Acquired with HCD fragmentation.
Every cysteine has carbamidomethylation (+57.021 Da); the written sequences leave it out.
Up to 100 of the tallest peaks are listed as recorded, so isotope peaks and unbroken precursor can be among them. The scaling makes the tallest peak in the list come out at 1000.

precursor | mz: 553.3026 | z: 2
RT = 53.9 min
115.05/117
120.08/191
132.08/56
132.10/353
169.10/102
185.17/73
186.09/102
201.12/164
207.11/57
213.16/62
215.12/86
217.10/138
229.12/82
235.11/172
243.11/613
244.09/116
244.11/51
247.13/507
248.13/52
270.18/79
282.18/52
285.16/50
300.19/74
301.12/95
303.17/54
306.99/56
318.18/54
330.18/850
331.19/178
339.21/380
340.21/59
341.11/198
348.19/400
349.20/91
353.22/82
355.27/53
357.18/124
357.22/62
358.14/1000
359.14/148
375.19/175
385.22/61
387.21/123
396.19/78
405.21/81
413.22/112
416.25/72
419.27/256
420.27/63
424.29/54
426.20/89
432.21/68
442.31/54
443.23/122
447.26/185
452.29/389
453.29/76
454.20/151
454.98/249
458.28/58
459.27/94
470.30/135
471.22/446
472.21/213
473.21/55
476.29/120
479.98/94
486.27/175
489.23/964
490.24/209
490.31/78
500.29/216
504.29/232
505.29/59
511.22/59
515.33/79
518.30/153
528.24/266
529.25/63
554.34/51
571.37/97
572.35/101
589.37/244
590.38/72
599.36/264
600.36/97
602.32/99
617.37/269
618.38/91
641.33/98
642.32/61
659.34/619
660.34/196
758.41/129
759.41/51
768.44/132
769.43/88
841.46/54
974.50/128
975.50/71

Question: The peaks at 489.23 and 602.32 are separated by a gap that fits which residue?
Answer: Subtraction gives 113.09, which matches the residue mass of leucine or isoleucine (L/I) (113.08).

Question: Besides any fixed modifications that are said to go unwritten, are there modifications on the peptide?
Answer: None.

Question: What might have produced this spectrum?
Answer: FSLVGIGGQDL (prob. 0.99)

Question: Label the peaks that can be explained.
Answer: 115.05 [internal GG], 120.08 [imm(F)], 132.10 [y1], 185.17 [internal LV-CO], 186.09 [internal GQ], 201.12 [internal SL], 207.11 [a2], 213.16 [internal LV], 217.10 [b2-H2O], 229.12 [y2-H2O], 235.11 [b2], 243.11 [internal GGQ], 244.09 [internal QD], 244.11 [internal GGQ iso1], 247.13 [y2], 248.13 [y2 iso1], 270.18 [internal LVG], 282.18 [internal SLV-H2O], 285.16 [internal GIGG], 300.19 [internal SLV], 301.12 [internal GQD], 330.18 [b3-H2O], 331.19 [b3-H2O iso1], 348.19 [b3], 349.20 [b3 iso1], 357.18 [y3-H2O], 357.22 [internal SLVG], 358.14 [internal GGQD], 359.14 [internal GGQD iso1], 375.19 [y3], 419.27 [a4], 420.27 [a4 iso1], 432.21 [y4], 447.26 [b4], 471.22 [y5-H2O], 476.29 [a5], 486.27 [b5-H2O], 489.23 [y5], 490.24 [y5 iso1], 504.29 [b5], 505.29 [b5 iso1], 589.37 [a6], 590.38 [a6 iso1], 599.36 [b6-H2O], 600.36 [b6-H2O iso1], 602.32 [y6], 617.37 [b6], 618.38 [b6 iso1], 641.33 [y7-H2O], 642.32 [y7-NH3], 659.34 [y7], 660.34 [y7 iso1], 758.41 [y8], 759.41 [y8 iso1], 841.46 [b9-H2O], 974.50 [b10], 975.50 [b10 iso1]